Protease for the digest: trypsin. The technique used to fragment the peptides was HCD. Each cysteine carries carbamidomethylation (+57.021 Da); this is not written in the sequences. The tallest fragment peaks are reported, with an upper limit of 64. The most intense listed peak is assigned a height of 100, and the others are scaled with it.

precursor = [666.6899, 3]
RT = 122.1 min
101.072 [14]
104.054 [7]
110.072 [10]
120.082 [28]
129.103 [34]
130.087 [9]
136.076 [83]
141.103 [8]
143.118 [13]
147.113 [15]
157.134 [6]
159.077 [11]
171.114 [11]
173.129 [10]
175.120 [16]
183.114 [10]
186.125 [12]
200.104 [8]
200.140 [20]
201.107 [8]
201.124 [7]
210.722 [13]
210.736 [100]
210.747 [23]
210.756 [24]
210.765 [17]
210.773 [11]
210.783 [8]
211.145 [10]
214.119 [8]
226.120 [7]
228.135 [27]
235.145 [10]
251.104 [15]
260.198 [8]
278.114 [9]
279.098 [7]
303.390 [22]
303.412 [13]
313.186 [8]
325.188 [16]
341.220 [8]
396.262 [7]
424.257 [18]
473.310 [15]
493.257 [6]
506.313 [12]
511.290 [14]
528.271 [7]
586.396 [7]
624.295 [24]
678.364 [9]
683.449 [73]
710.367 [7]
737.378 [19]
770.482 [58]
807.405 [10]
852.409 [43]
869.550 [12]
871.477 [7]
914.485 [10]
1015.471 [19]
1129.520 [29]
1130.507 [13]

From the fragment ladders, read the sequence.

Precursor neutral mass is 1997.048 Da (m/z 666.6899, charge state 3+).

y ions in order from the C-terminus, measured from water plus a proton (19.018):
y1 147.113: +128.095 = K
y2 260.198: +113.085 = L/I
y4 473.310: +213.112 = maybe G + R, or N + V; order not shown
y5 586.396: +113.086 = L/I
y6 683.449: +97.053 = P
y7 770.482: +87.033 = S
y8 869.550: +99.068 = V
MH+ exceeds the last y ion by 1128.51, corresponding to a gap (residues unknown)

b series | from N-terminus | start H+ (1.007):
b2 228.135: +227.128 = maybe A + R, or L/I + N, or Q + V; order not shown
b4 493.257: +265.122 = maybe H + Q; order not shown
b5 624.295: +131.038 = M
b6 737.378: +113.083 = L/I
b7 852.409: +115.031 = D
b8 1015.471: +163.062 = Y
b9 1129.520: +114.049 = N

Result: <gap 227.128><gap 265.122>MLDYNVSPL<gap 213.112>LK, incomplete where a mass is shown. L stands for leucine or isoleucine, which have the same mass.

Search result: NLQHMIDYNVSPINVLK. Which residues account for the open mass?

NL accounts for the 227.128 gap (calc. 227.127).
QH accounts for the 265.122 gap (calc. 265.117).
NV accounts for the 213.112 gap (calc. 213.111).
The whole peptide comes to 1997.040 Da, against 1997.048 measured.

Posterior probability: 99%
Fragment matches:
* 136.076 = immonium Y
* 683.449 = y6
* 770.482 = y7
* 852.409 = b7
* 129.103 = y1-H2O
* 1129.520 = b9
* 228.135 = b2
* 624.295 = b5
* 200.140 = a2
* 737.378 = b6
* 1015.471 = b8
* 424.257 = internal PINV
* 325.188 = internal PIN
* 473.310 = y4
* 251.104 = internal DY-CO
* 147.113 = y1
* 101.072 = immonium Q
* 869.550 = y8
* 186.125 = internal NV-CO
* 211.145 = internal PI
* 110.072 = immonium H
* 278.114 = internal YN
* 130.087 = y1-NH3
* 260.198 = y2
* 214.119 = internal NV
* 279.098 = internal DY
* 104.054 = immonium M
* 586.396 = y5
* 493.257 = b4